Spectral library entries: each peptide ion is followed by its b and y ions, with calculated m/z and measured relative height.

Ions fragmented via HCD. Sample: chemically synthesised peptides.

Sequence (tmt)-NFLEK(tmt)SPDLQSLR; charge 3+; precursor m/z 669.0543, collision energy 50
175.119 89 y1
288.203 14 y2
344.213 100 b1
375.235 13 y3
491.282 75 b2
503.294 8 y4
545.837 12 b5 2+
589.353 8 b6 2+
604.366 35 b3
616.378 79 y5
695.393 28 b8 2+
731.405 3 y6
733.408 36 b4
828.457 13 y7
915.489 9 y8

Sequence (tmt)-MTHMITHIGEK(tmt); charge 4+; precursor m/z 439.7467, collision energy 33
300.162 16 b3 2+
361.211 7 b1
365.683 15 b4 2+
376.276 31 y1
406.745 8 y5 2+
422.225 10 b5 2+
432.243 2 y9 3+
457.269 6 y6 2+
462.258 20 b2
472.748 7 b6 2+
505.318 15 y2
513.811 3 y7 2+
541.278 8 b7 2+
562.340 100 y3
579.331 5 y8 2+
599.317 18 b3
675.424 17 y4
730.358 8 b4
812.483 2 y5
843.442 7 b5
944.490 7 b6

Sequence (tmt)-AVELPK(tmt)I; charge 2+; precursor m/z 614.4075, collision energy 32
301.207 50 b1
400.276 38 b2
529.318 56 b3
548.860 31 b6 2+
586.413 100 y3
642.402 62 b4
699.497 25 y4
828.539 19 y5
927.608 19 y6

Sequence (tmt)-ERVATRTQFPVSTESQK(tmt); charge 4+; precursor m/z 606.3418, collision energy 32
258.161 9 b2 2+
314.861 1 b6 3+
348.543 3 b7 3+
376.276 100 y1
391.230 12 b8 3+
393.737 2 b5 2+
440.252 20 b9 3+
471.788 5 b6 2+
472.603 96 b10 3+
504.334 37 y2
505.626 27 b11 3+
515.314 3 b2
522.312 12 b7 2+
534.637 13 b12 3+
568.319 4 b13 3+
586.341 17 b8 2+
591.366 75 y3
611.334 2 b14 3+

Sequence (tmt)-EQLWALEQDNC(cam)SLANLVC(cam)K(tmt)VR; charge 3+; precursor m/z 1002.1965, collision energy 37
175.119 36 y1
274.187 9 y2
316.226 2 y3 2+
359.213 52 b1
396.242 8 y4 2+
445.776 7 y5 2+
487.271 83 b2
502.318 7 y6 2+
559.339 10 y7 2+
594.858 12 y8 2+
600.355 100 b3
631.445 7 y3
651.400 9 y9 2+
694.916 11 y10 2+
774.931 12 y11 2+
786.435 73 b4
791.476 27 y4
831.953 32 y12 2+
857.472 95 b5
889.466 4 y13 2+
890.544 23 y5
953.495 7 y14 2+
970.556 52 b6
1003.628 11 y6
1018.017 6 y15 2+
1074.559 5 y16 2+
1099.599 29 b7
1110.077 11 y17 2+
1117.671 23 y7
1188.708 29 y8
1203.117 5 y18 2+
1227.657 7 b8
1259.659 2 y19 2+
1301.792 10 y9
1342.684 10 b9
1388.824 10 y10
1415.735 5 b20 2+
1456.727 3 b10
1548.855 4 y11

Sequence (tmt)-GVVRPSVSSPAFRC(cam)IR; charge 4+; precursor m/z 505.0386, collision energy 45
175.119 72 y1
287.192 36 b1
288.203 13 y2
302.671 2 y4 2+
321.218 19 b4 2+
369.745 3 b5 2+
376.205 4 y5 2+
386.260 100 b2
411.724 1 y6 2+
413.261 26 b6 2+
448.234 26 y3
460.250 12 y7 2+
462.795 23 b7 2+
503.766 5 y8 2+
506.311 23 b8 2+
523.974 5 b13 3+
547.282 18 y9 2+
549.827 35 b9 2+
577.654 2 y15 3+
596.816 8 y10 2+
598.353 5 b10 2+
615.012 2 b15 3+
633.872 10 b11 2+
640.332 25 y11 2+
641.430 11 b4
688.859 26 y12 2+
707.406 6 b12 2+
825.514 2 b6
919.493 4 y7
1011.615 4 b8
1093.557 3 y9
1098.647 2 b9

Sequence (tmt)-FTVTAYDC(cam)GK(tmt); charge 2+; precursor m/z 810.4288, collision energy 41
376.276 50 y1
377.239 95 b1
433.297 30 y2
478.286 100 b2
577.355 49 b3
593.328 75 y3
678.402 46 b4
708.355 23 y4
749.440 24 b5
871.418 23 y5
912.503 7 b6
942.455 12 y6
1027.530 16 b7
1043.503 20 y7
1142.571 7 y8
1243.619 7 y9

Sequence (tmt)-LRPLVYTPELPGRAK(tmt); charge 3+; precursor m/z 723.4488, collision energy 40
250.181 3 b2 2+
302.211 4 y3 2+
343.254 37 b1
355.250 6 b4 2+
376.276 79 y1
379.248 29 y5 2+
404.784 10 b5 2+
435.790 100 y6 2+
447.313 39 y2
486.316 18 b6 2+
499.355 32 b2
536.839 20 b7 2+
548.837 22 y8 2+
585.366 12 b8 2+
599.361 5 y9 2+
649.887 51 b9 2+
660.435 3 y4
680.893 9 y10 2+
706.429 7 b10 2+
730.427 7 y11 2+
757.488 40 y5
808.561 10 b5
835.496 25 y13 2+
861.517 9 b13 2+
870.572 22 y6
897.035 5 b14 2+
971.624 8 b6
999.615 20 y7
1072.672 16 b7
1096.668 55 y8
1197.715 13 y9
1298.767 63 b9
1360.779 15 y10
1411.851 10 b10
1459.847 4 y11
1669.984 6 y13

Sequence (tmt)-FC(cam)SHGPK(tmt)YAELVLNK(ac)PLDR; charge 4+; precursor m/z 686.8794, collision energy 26
175.119 8 y1
250.645 10 y4 2+
335.698 4 y5 2+
381.184 6 b4 2+
392.719 6 y6 2+
409.694 6 b5 2+
424.902 2 b7 3+
449.261 15 y7 2+
479.257 7 b8 3+
500.283 47 y4
502.936 5 b9 3+
537.269 2 b2
545.950 31 b10 3+
555.338 2 y9 2+
583.645 78 b11 3+
616.667 100 b12 3+
654.362 52 b13 3+
670.388 15 y5
692.376 15 b14 3+
749.078 34 b15 3+
761.360 4 b4
784.431 42 y6
818.421 8 b10 2+
874.963 13 b11 2+
897.515 28 y7
924.498 23 b12 2+
964.064 7 y14 2+
981.040 8 b13 2+
992.575 3 y15 2+
996.584 8 y8
1038.061 4 b14 2+
1238.710 3 y10

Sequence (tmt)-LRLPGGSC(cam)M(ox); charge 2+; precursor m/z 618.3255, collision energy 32
166.053 44 y1
326.084 32 y2
343.254 11 b1
383.760 11 b5 2+
412.271 10 b6 2+
413.116 7 y3
455.787 19 b7 2+
470.137 5 y4
499.355 36 b2
535.803 100 b8 2+
612.439 29 b3
624.212 42 y6
737.296 7 y7
766.514 8 b5
823.535 18 b6
893.397 4 y8
910.567 33 b7
1070.598 15 b8

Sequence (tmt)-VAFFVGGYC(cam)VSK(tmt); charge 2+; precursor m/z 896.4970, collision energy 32
329.239 82 b1
376.276 34 y1
400.276 79 b2
463.308 50 y2
547.344 77 b3
562.376 18 y3
694.413 77 b4
722.407 30 y4
793.481 58 b5
850.502 19 b6
885.470 12 y5
907.524 14 b7
942.492 27 y6
999.513 100 y7
1070.587 12 b8
1098.582 44 y8
1230.618 11 b9
1245.650 38 y9
1329.686 8 b10
1392.718 26 y10
1416.718 6 b11
1463.755 38 y11

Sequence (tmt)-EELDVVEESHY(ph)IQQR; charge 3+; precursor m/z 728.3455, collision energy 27
175.119 100 y1
431.236 25 y3
462.708 74 y6 2+
506.224 90 y7 2+
570.745 37 y8 2+
635.267 48 y9 2+
698.843 57 b10 2+
716.366 89 b4
734.335 54 y11 2+
787.350 79 y5
815.435 77 b5
820.358 71 b11 2+
876.900 29 b12 2+
914.503 69 b6
924.409 35 y6
940.929 35 b13 2+
1043.546 33 b7
1172.588 32 b8
1259.620 27 b9

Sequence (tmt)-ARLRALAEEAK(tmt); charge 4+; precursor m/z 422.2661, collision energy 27
224.160 9 y2 2+
229.158 3 b2 2+
266.515 2 b5 3+
304.210 2 b6 3+
327.889 5 b7 3+
370.903 51 b8 3+
376.276 63 y1
413.917 100 b9 3+
437.596 39 b10 3+
447.313 64 y2
455.811 2 b6 2+
491.330 6 b7 2+
555.851 17 b8 2+
576.355 14 y3
615.374 2 y9 2+
620.372 17 b9 2+
705.398 1 y4

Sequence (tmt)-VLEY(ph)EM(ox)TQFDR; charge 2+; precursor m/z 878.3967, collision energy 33
175.119 88 y1
290.146 11 y2
329.239 100 b1
437.214 15 y3
442.323 38 b2
565.273 21 y4
571.365 32 b3
666.321 12 y5
813.356 6 y6
943.438 22 b5
1090.473 4 b6
1185.428 5 y8
1191.521 3 b7
1314.471 4 y9
1319.579 4 b8
1427.555 14 y10
1466.648 2 b9
1581.675 8 b10